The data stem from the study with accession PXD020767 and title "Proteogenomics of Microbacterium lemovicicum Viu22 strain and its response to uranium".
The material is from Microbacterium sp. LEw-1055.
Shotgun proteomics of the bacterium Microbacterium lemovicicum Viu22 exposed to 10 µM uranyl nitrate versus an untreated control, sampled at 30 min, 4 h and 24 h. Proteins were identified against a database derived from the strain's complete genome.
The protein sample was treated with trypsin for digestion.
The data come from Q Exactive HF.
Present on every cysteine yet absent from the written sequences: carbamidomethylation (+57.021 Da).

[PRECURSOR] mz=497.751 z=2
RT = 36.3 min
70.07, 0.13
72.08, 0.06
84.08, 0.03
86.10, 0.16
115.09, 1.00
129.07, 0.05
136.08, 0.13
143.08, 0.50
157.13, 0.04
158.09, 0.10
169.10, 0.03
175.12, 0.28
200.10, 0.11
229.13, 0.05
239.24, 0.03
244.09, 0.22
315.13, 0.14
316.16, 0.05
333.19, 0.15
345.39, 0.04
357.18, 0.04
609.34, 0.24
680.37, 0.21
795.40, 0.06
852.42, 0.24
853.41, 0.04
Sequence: AAGDALYSAR
Probability correct: 0.99
Bonds covered: 6 of 9; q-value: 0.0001; Protein match: ATPase (RSA3_12130, A0A147F626); Location: 242-251; Order taken from the database: L6-Y7, S8-A9
Assigned peaks: 175.12 (y1) | 333.19 (y3) | 609.34 (y5) | 680.37 (y6) | 795.40 (y7) | 852.42 (y8) | 143.08 (b2) | 200.10 (b3) | 315.13 (b4) | 158.09 (y1-NH3) | 229.13 (y2-NH3) | 316.16 (y3-NH3) | 115.09 (a2) | 129.07 (int(AG)) | 244.09 (int(AGD)) | 357.18 (int(GDAL)) | 86.10 (imm(L/I)) | 136.08 (imm(Y))